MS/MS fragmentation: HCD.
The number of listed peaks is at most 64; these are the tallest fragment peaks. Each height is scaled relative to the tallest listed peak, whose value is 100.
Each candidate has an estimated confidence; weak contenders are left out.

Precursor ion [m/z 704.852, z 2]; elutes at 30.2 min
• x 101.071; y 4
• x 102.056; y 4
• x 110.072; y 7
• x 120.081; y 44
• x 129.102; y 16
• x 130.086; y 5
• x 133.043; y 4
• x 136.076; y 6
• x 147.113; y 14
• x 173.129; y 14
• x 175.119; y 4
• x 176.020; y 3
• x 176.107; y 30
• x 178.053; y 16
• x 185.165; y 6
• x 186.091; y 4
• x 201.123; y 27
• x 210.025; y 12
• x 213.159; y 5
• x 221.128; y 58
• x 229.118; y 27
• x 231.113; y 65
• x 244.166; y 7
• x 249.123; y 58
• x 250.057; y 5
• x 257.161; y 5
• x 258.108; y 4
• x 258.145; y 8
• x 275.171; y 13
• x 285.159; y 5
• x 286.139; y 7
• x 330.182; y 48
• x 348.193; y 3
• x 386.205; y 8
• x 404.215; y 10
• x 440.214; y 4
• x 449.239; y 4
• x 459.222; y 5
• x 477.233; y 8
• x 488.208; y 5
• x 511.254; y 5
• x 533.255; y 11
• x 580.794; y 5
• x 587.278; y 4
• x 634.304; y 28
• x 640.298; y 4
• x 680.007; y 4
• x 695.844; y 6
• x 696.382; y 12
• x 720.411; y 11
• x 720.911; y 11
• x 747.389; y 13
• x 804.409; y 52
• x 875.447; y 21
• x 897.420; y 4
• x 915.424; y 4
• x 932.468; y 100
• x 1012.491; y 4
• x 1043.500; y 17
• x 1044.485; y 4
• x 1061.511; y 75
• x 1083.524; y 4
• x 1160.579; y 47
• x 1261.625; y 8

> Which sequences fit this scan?
FTVEGAGLTEEQK (prob. 99%)

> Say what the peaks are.
immonium Q at 101.071 | immonium E at 102.056 | immonium F at 120.081 | y1-H2O at 129.102 | y1-NH3 at 130.086 | y1 at 147.113 | int(TV-CO) at 173.129 | int(TV) at 201.123 | a2 at 221.128 | int(VE) at 229.118 | b2-H2O at 231.113 | b2 at 249.123 | y2-H2O at 257.161 | int(EQ) at 258.108 | y2-NH3 at 258.145 | y2 at 275.171 | int(VEG) at 286.139 | b3-H2O at 330.182 | b3 at 348.193 | y3-H2O at 386.205 | y3 at 404.215 | a4 at 449.239 | b4-H2O at 459.222 | b4 at 477.233 | y4 at 533.255 | y11++ at 580.794 | b6-H2O at 587.278 | y5 at 634.304 | parent-H2O++ at 695.844 | y6 at 747.389 | y7 at 804.409 | y8 at 875.447 | y9 at 932.468 | y10-H2O at 1043.500 | y10-NH3 at 1044.485 | y10 at 1061.511 | y11 at 1160.579 | y12 at 1261.625